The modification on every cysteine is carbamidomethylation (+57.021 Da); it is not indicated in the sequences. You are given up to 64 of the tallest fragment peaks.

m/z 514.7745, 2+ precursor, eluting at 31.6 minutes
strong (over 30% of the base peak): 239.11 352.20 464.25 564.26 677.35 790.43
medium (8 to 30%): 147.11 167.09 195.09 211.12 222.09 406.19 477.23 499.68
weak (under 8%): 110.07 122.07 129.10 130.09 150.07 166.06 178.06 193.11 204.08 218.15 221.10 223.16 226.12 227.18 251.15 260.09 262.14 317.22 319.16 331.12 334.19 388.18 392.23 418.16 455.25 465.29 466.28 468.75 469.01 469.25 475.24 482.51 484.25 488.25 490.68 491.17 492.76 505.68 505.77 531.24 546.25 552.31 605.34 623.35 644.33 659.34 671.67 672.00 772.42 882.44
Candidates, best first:
1. THLLSASGDK (99%)
Mods: none
Chemical formula: C43H73N13O16
Error: +4.5 ppm
Share of listed intensity explained: 75%
Backbone bonds with an ion: 9 of 9
Protein: WD repeat-containing protein 1 (WDR1, O75083)
Position in protein: 247-256
Observed mass: 1027.534 Da
Order not shown by the fragments: none
Peaks accounted for:
- 147.11: y1
- 262.14: y2
- 319.16: y3
- 406.19: y4
- 477.23: y5
- 564.26: y6
- 677.35: y7
- 790.43: y8
- 464.25: y9^2+
- 239.11: b2
- 352.20: b3
- 552.31: b5
- 623.35: b6
- 882.44: b9
- 129.10: y1-H2O
- 130.09: y1-NH3
- 388.18: y4-H2O
- 546.25: y6-H2O
- 659.34: y7-H2O
- 772.42: y8-H2O
- 455.25: y9-H2O^2+
- 221.10: b2-H2O
- 334.19: b3-H2O
- 605.34: b6-H2O
- 211.12: a2
- 505.77: precursor-H2O^2+
- 223.16: int(HL-CO)
- 227.18: int(LL)
- 251.15: int(HL)
- 260.09: int(SGD)
- 331.12: int(ASGD)
- 110.07: Imm-H

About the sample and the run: Sample: Homo sapiens. Fragmentation mode: HCD.